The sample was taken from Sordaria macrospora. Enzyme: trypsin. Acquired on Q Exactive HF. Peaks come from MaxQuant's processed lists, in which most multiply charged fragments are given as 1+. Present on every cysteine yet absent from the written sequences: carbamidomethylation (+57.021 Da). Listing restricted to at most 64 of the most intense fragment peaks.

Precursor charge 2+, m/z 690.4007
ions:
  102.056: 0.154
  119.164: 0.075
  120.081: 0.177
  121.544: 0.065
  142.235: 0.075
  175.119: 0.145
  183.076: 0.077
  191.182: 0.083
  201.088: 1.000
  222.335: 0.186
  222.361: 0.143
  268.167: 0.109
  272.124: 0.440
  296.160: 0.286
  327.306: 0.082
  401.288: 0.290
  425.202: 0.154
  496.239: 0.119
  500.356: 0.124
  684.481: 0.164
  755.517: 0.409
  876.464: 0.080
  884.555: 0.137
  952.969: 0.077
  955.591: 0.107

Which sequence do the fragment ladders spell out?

Precursor m/z 690.4007, charge 2+, neutral mass 1378.787 Da.

y-ion series, C-terminus onward, starting at 19.018 (water plus a proton):
y1 175.119: +156.101 = R
y3 401.288: +226.169 = a mass that would fit L/I + L/I
y4 500.356: +99.068 = V
y6 684.481: +184.125 = a gap (could be A + L/I, in either order)
y7 755.517: +71.036 = A
y8 884.555: +129.038 = E
y9 955.591: +71.036 = A
MH+ minus the last y ion: 424.20 = residues not identified by this step

The b ladder begins at 1.007 (a proton) and is read from the N-terminus:
b ion 296.160: +295.153 = residues not identified by this step
b ion 425.202: +129.042 = E
b ion 496.239: +71.037 = A

Combined: [295.153 Da]EAEA[184.125 Da]V[226.169 Da]R. These steps give only the mass of each gap.

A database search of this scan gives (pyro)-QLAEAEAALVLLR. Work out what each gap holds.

The gap of 295.153 is (pyro)-QLA, calculated 295.153.
The gap of 184.125 is AL, calculated 184.121.
The gap of 226.169 is LL, calculated 226.168.
Peptide mass: 1378.782 Da (calculated).

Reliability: 0.99
Identified fragments:
102.056  imm E
175.119  y1
183.076  int(AE-18)
201.088  int(AE)
268.167  a3
272.124  int(AEA)
296.160  b3
401.288  y3
425.202  b4
496.239  b5
500.356  y4
684.481  y6
755.517  y7
884.555  y8
955.591  y9